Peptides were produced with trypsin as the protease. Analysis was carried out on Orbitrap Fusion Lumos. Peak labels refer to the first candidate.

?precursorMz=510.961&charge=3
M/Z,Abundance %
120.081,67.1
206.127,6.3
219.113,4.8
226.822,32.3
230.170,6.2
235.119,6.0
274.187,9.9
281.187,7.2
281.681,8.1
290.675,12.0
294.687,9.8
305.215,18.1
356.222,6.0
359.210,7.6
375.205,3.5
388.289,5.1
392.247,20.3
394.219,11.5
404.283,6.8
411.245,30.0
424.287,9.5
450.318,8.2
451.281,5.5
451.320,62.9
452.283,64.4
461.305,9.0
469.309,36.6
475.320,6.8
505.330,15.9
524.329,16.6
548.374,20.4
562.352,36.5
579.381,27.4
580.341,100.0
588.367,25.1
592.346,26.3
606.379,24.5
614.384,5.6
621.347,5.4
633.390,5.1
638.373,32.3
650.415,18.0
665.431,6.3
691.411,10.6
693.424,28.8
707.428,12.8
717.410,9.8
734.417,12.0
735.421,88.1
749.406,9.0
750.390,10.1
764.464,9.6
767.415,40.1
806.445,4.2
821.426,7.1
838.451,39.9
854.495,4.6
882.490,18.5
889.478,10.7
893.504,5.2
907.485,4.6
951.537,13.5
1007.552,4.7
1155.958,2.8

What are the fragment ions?
b2+ 580.341, Imm-F 120.081, b1+ 452.283, y6+ 767.415, y7+ 838.451, y5+ 638.373, y3+ 411.245, b3+ 693.424, cleaved tag 305.215, y4+ 524.329, y8+ 951.537, y3-NH3+ 394.219, y6-NH3+ 750.390, y2+ 274.187, b4+ 764.464, a1+ 424.287, y6-H2O+ 749.406, y7-NH3+ 821.426, y3++ 206.127, a3+ 665.431, y5-NH3+ 621.347, b5+ 893.504, b6+ 1007.552, y6-H2O++ 375.205

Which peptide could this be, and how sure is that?
1. [TMTpro]-FQLAENIHVR (99%)
Looks chimeric with: [TMTpro]-SLTEFAQK[TMTpro] [z=3] - y1+ 451.320, b2+ 505.330, y2+ 579.381, b3+ 606.379, y3+ 650.415, b4+ 735.421, b5+ 882.490